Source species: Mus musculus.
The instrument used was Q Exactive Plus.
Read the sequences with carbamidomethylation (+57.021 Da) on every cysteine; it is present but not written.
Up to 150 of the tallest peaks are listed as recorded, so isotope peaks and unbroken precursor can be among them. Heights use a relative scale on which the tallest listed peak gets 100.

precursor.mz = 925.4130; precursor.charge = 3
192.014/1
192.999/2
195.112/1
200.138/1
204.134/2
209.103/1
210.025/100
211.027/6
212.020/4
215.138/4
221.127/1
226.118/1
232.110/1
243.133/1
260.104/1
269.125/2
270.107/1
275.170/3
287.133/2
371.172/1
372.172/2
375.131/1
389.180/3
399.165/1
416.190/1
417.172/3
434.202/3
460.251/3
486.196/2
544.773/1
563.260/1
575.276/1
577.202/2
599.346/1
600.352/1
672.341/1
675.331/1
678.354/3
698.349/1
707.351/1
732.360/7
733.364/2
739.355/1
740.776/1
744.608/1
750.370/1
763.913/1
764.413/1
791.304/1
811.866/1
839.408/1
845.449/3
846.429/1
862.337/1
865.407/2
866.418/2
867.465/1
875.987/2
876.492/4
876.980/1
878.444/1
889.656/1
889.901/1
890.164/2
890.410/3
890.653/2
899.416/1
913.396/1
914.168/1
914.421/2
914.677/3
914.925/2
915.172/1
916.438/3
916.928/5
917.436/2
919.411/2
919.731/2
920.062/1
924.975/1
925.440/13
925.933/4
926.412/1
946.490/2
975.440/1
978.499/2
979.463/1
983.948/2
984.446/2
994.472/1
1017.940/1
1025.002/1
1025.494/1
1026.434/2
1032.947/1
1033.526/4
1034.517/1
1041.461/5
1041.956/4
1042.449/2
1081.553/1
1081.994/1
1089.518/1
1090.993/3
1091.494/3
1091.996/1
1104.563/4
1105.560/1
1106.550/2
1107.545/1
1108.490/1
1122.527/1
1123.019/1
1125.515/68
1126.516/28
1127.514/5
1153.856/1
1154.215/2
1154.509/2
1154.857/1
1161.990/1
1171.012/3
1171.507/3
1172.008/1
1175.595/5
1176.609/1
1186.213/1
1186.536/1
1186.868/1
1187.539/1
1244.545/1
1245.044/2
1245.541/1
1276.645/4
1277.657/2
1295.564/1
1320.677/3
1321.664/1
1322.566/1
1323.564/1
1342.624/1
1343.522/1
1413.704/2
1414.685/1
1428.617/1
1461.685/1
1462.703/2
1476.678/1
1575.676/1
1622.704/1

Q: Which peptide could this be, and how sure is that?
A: QGTFCVDCETYHTAASTLGSQGQAGK - 99%

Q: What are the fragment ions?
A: 204.134: y2, 269.125: b3-H2O, 270.107: b3-NH3, 275.170: y3, 287.133: b3, 375.131: CVD internal, 416.190: b4-H2O, 417.172: b4-NH3, 434.202: b4, 460.251: y5, 577.202: b5-NH3, 675.331: y7, 698.349: y15-H2O++, 707.351: y15++, 732.360: y8, 733.364: y8 13C, 740.776: b12-H2O++, 791.304: b7-NH3, 839.408: y17++, 845.449: y9, 862.337: b15-H2O++, 919.411: precursor-H2O+++, 919.731: precursor-NH3+++, 920.062: precursor-NH3+++ 13C, 946.490: y10, 975.440: y19-NH3++, 983.948: y19++, 984.446: y19++ 13C, 1032.947: y20-NH3++, 1033.526: y11, 1034.517: y11 13C, 1041.461: y20++, 1041.956: y20++ 13C, 1042.449: y20++ 13C2, 1081.994: y21-H2O++, 1090.993: y21++, 1091.494: y21++ 13C, 1091.996: y21++ 13C2, 1104.563: y12, 1105.560: y12 13C, 1161.990: y22-H2O++, 1171.012: y22++, 1171.507: y22++ 13C, 1172.008: y22++ 13C2, 1175.595: y13, 1176.609: y13 13C, 1244.545: y23++, 1245.044: y23++ 13C, 1245.541: y23++ 13C2, 1276.645: y14, 1277.657: y14 13C, 1323.564: y25++, 1413.704: y15, 1414.685: y15 13C

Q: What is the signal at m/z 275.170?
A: At m/z 275.170: y3, corresponding to the last 3 residues (AGK), charge 1+.

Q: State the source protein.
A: Mediator of RNA polymerase II transcription subunit 20 (Med20, Q9R0X0), residues 36 to 61.

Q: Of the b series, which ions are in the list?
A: b3 and b4.